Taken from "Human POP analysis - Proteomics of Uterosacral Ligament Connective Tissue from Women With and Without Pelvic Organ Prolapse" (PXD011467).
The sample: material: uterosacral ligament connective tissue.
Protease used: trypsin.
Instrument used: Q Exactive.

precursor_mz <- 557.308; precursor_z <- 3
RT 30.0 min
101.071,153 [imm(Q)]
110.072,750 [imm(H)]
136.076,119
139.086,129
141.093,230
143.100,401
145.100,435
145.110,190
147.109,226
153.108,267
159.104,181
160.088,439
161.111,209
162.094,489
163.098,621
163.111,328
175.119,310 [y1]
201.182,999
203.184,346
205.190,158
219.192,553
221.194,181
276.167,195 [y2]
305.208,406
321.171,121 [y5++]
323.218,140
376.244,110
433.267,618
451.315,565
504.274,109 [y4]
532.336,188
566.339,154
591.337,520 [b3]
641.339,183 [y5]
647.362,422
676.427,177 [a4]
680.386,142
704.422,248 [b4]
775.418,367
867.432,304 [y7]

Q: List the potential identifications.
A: (+304.21)-TQGLVPEHVETR
Reliability: confident

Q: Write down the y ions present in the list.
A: y1, y2, y4, y5 and y7.

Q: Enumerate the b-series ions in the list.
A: b3 and b4.

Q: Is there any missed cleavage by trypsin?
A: No, none.